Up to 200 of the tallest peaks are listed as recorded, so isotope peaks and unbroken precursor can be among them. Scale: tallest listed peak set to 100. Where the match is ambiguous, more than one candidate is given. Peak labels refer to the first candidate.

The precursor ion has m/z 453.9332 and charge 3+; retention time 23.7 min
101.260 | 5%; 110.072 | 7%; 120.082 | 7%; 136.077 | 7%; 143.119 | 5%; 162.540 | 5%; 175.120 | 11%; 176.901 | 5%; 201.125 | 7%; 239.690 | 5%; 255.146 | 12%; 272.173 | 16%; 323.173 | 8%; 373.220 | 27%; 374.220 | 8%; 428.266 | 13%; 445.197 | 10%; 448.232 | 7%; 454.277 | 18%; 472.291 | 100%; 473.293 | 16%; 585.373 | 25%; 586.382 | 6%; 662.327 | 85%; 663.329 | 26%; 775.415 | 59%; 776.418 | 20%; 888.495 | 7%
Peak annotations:
  136.077 imm(Y)
  175.120 y1
  201.125 internal VT
  255.146 y2-NH3
  272.173 y2
  373.220 y3
  374.220 y3 iso1
  448.232 b3
  454.277 y4-H2O
  472.291 y4
  473.293 y4 iso1
  585.373 y5
  662.327 b5
  663.329 b5 iso1
  775.415 b6
  776.418 b6 iso1
  888.495 b7
Candidates:
#1 QRYVDLIVTPR [very high]
Precursor mass error: +7.9 ppm
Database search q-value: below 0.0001
Source protein: Lysine--tRNA ligase (lysS, A0A4P6HML2)
Protein positions: 190-200

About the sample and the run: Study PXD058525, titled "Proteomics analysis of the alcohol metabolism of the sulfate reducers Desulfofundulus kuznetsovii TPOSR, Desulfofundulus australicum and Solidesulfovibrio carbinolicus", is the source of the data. Sample details: material: cells; genotype: wild type; treatment: electron donor: ethanol; dose: 20 mM; medium: sulfate basal medium with cobalt and vitamin B12; time: mid-exponential phase. The protease used was trypsin. For these measurements the instrument was Orbitrap Exploris 480 and fragmentation was done by HCD.